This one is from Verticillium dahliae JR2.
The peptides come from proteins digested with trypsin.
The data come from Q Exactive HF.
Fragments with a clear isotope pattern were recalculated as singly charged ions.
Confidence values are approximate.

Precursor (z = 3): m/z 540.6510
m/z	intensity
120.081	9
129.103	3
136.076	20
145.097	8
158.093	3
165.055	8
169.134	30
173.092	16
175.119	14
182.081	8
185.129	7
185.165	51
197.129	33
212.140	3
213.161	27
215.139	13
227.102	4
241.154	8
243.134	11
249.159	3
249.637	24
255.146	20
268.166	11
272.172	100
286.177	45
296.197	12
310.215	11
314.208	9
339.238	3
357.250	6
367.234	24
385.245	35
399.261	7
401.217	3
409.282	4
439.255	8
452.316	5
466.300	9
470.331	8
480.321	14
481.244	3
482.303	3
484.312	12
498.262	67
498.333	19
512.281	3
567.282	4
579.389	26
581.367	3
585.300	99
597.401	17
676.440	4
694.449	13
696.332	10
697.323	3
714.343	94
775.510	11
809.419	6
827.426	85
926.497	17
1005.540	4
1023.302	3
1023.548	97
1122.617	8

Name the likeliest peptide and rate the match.
1) VLTAIVPVLESPEPR - firm, 99%

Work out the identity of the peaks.
145.097 [internal TA-CO], 158.093 [y1-NH3], 169.134 [internal VP-CO], 173.092 [internal TA], 175.119 [y1], 185.129 [internal AI], 185.165 [a2], 197.129 [internal VP], 213.161 [b2], 215.139 [internal LT], 227.102 [internal PE], 243.134 [internal LE], 249.637 [y4++], 255.146 [y2-NH3], 268.166 [internal LTA-H2O], 272.172 [y2], 286.177 [internal LTA], 296.197 [b3-H2O], 310.215 [internal IVP], 314.208 [b3], 357.250 [a4], 367.234 [b4-H2O], 385.245 [b4], 399.261 [internal LTAI], 401.217 [y3], 409.282 [internal IVPV], 439.255 [internal PVLE], 470.331 [a5], 480.321 [b5-H2O], 481.244 [y4-NH3], 498.333 [b5], 512.281 [y9++], 579.389 [b6-H2O], 585.300 [y5], 597.401 [b6], 676.440 [b7-H2O], 694.449 [b7], 696.332 [y6-H2O], 697.323 [y6-NH3], 714.343 [y6], 775.510 [b8-H2O], 809.419 [y7-H2O], 827.426 [y7], 926.497 [y8], 1005.540 [y9-H2O], 1023.548 [y9], 1122.617 [y10]

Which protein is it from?
Importin N-terminal domain-containing protein (BJF96_g9020, A0AA45AI77), residues 453 to 467; number of other genes with the same peptide: 1.

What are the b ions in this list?
b2, b3, b4, b5, b6 and b7.